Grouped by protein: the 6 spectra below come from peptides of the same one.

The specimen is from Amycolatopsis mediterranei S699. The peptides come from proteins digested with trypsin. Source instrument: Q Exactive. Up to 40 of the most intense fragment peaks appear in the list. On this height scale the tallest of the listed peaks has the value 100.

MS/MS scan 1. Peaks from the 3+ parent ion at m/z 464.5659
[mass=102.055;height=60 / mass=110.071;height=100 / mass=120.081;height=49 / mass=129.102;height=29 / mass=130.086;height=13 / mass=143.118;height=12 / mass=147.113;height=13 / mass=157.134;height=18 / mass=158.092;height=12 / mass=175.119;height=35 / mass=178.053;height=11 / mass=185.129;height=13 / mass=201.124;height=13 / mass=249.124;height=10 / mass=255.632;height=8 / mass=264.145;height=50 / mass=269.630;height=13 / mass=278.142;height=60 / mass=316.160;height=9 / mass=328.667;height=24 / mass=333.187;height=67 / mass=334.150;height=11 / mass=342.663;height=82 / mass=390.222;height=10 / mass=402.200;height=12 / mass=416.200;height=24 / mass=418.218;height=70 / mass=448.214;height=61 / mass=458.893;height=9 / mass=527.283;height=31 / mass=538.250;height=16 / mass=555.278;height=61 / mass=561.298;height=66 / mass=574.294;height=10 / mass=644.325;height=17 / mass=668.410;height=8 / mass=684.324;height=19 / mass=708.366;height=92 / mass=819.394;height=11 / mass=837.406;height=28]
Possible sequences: {"RFNHEFLDSAR": "confident"}
Annotation:
102.055: imm(E)
110.071: imm(H)
120.081: imm(F)
158.092: y1-17
175.119: y1
269.630: b4-17^2
278.142: b4^2
316.160: y3-17
333.187: y3
334.150: b5-17^2
342.663: b5^2
390.222: a3
416.200: b6^2
418.218: b3
448.214: y4
458.893: prec-17^3
527.283: a4
538.250: b4-17
555.278: b4
561.298: y5
684.324: b5
708.366: y6
819.394: y7-18
837.406: y7

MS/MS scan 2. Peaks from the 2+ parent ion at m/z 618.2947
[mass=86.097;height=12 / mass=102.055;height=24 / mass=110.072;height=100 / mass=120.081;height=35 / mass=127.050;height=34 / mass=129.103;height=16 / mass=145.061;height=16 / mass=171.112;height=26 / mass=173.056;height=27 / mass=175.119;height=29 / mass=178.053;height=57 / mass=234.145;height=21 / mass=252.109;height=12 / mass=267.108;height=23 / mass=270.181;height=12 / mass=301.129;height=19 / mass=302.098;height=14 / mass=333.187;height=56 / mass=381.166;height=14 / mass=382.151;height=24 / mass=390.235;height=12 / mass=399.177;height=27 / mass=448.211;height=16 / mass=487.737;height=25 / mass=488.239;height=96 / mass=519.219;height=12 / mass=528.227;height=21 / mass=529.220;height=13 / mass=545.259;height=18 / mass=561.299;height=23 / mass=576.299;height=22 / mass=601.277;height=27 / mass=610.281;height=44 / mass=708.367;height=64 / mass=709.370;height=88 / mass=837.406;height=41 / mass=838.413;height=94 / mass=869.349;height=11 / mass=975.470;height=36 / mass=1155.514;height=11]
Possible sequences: {"FNHEFLDSAR": "confident"}
Annotation:
86.097: imm(L/I)
102.055: imm(E)
110.072: imm(H)
120.081: imm(F)
175.119: y1
333.187: y3
381.166: b3-18
382.151: b3-17
399.177: b3
448.211: y4
487.737: y8^2
561.299: y5
708.367: y6
837.406: y7
Looks chimeric with: GDEVYHFDESTGEGVSK/3 at m/z 619.27, with b2 173.056, y2 234.145, b3 302.098, y4 390.235, y6 576.299, y11 1155.514

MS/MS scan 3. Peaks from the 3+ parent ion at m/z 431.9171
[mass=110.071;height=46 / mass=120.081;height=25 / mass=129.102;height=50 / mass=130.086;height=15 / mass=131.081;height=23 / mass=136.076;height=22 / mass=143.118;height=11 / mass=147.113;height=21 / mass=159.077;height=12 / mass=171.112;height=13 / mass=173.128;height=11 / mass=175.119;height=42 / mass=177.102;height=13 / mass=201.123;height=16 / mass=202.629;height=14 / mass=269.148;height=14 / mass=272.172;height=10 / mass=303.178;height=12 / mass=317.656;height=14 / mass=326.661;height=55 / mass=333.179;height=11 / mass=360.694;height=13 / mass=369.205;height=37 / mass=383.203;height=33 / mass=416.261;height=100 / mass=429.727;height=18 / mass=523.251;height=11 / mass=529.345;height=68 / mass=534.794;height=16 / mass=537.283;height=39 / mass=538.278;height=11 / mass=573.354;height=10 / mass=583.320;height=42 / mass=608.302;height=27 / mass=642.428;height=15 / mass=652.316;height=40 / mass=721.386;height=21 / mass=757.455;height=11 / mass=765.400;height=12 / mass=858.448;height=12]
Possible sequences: {"RKHDDILGAIR": "confident"}
Annotation:
110.071: imm(H)
143.118: internal LG-28
171.112: internal LG
175.119: y1
202.629: b3-18^2
269.148: b4^2
317.656: b5-18^2
326.661: b5^2
383.203: b6^2
416.261: y4
529.345: y5
537.283: b4
642.428: y6
652.316: b5
757.455: y7
765.400: b6
Looks chimeric with: KPPIHLAGFGEK/3 at m/z 431.92, with y1 147.113, b5 573.354, y6 608.302, y7 721.386, y8 858.448

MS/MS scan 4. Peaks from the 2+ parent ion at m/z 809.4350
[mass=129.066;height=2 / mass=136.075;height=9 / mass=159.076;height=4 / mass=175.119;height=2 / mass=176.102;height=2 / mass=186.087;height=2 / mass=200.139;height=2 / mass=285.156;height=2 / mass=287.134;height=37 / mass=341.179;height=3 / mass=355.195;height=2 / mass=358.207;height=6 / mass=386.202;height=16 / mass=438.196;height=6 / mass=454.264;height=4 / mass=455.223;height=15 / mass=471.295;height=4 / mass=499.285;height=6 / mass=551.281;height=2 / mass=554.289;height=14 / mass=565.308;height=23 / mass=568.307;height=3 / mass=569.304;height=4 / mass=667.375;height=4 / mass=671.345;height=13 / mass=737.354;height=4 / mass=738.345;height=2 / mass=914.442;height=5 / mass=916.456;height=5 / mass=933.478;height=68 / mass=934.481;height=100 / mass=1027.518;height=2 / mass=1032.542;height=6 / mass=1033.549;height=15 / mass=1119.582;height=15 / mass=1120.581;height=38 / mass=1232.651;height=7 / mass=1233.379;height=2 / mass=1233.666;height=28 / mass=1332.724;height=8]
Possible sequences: {"TGQVLSVPVGDGYLGR": "confident"}
Annotation:
136.075: imm(Y)
159.076: b2
175.119: y1
186.087: internal GQ
285.156: internal GQV
287.134: b3
358.207: a4
386.202: b4
471.295: a5
499.285: b5
551.281: y11-18^2
565.308: y5
568.307: b6-18
667.375: b7-18
737.354: y7
916.456: y9-17
933.478: y9
1032.542: y10
1119.582: y11
1232.651: y12

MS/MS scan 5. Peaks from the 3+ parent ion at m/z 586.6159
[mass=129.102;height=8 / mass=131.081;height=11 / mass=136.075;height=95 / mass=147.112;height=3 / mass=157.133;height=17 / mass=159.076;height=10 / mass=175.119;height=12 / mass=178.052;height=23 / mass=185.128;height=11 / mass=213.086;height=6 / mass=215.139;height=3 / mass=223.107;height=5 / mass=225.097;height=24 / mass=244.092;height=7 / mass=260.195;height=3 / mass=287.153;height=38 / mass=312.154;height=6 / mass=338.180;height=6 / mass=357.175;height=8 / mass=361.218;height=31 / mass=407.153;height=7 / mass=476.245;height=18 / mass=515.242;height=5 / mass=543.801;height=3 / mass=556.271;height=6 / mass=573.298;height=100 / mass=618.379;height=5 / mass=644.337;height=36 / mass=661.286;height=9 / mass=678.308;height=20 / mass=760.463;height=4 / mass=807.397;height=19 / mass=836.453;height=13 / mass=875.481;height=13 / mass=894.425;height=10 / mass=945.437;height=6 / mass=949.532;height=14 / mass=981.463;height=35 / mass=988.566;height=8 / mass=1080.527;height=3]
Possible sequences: {"SAIENYVSSYAPDVSR": "confident"}
Annotation:
131.081: a2
136.075: imm(Y)
157.133: internal AI-28
159.076: b2
175.119: y1
185.128: internal AI
213.086: internal PD
244.092: internal EN
287.153: y5^2
312.154: internal PDV
357.175: internal IEN
361.218: y3
407.153: internal ENY
476.245: y4
515.242: b5
556.271: y5-17
573.298: y5
644.337: y6
661.286: b6-17
678.308: b6
807.397: y7
894.425: y8
981.463: y9
1080.527: y10

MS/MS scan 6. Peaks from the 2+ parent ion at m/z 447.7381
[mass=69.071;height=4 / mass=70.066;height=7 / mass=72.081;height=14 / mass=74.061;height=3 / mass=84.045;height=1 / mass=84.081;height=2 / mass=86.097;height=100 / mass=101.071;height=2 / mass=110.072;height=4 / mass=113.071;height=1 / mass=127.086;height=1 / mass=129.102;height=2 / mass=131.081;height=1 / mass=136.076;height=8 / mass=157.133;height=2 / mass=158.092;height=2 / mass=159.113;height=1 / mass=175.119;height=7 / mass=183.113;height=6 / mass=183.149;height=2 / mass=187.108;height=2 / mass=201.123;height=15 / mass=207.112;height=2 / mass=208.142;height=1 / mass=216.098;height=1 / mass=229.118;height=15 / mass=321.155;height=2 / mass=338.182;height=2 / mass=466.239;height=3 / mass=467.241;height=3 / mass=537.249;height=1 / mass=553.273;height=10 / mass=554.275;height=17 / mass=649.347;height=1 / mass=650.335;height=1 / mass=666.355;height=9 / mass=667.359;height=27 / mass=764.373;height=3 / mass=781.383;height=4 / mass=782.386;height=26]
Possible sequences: {"IDLSQYR": "confident"}
Annotation:
84.045: imm(Q-17)
86.097: imm(L/I)
101.071: imm(Q)
136.076: imm(Y)
158.092: y1-17
175.119: y1
201.123: a2
216.098: internal SQ
229.118: b2
321.155: y2-17
338.182: y2
466.239: y3
553.273: y4
666.355: y5
781.383: y6

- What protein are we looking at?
  ATP synthase subunit alpha (atpA, A0A9R0P570).

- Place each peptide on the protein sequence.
  SAIENYVSSYAPDVSR (13-28), TGQVLSVPVGDGYLGR (94-109), IDLSQYR (395-401), RFNHEFLDSAR (466-476), FNHEFLDSAR (467-476), RKHDDILGAIR (477-487).

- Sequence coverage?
  Covered residues: 61/546 (11%).